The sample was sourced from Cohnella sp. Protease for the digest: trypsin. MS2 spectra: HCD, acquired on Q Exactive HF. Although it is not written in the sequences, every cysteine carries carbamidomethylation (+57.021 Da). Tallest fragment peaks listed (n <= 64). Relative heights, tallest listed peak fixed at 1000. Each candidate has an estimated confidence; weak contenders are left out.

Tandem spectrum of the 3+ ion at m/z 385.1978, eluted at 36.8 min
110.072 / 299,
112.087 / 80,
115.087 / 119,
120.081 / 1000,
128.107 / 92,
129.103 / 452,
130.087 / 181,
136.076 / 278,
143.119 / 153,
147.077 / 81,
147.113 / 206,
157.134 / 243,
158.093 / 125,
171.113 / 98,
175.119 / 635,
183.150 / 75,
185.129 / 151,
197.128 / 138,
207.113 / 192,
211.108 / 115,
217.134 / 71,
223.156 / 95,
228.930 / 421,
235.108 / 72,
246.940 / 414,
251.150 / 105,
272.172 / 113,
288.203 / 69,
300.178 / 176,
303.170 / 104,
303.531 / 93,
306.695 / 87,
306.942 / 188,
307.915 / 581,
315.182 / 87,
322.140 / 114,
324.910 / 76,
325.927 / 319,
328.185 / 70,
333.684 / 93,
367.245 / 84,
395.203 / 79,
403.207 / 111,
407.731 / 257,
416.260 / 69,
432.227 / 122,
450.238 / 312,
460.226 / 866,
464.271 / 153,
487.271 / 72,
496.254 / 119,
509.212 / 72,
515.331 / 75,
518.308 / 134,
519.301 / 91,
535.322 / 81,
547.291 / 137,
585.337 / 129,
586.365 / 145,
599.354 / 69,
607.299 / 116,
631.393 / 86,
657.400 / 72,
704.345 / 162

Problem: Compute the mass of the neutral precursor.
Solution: The value is 1152.572 Da, the product of (m/z − 1.00728) and 3.

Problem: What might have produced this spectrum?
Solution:
  SSKFPFGGNGR | 99%

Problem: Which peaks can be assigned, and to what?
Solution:
* 175.119 = y_1
* 403.207 = y_4
* 460.226 = y_5
* 607.299 = y_6
* 704.345 = y_7
* 303.170 = b_3
* 450.238 = b_4
* 547.291 = b_5
* 158.093 = y_1-NH3
* 432.227 = b_4-H2O
* 147.077 = a_2
* 112.087 = R-NH3 immonium
* 120.081 = F immonium

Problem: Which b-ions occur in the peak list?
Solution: b3, b4 and b5.

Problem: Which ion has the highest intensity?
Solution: Ion F immonium is the peak at m/z 120.081: the immonium ion of phenylalanine.

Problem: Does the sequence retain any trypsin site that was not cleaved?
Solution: missed=1; after K3.

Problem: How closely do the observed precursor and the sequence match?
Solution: Theoretical m/z 385.1965; mass error +3.4 ppm.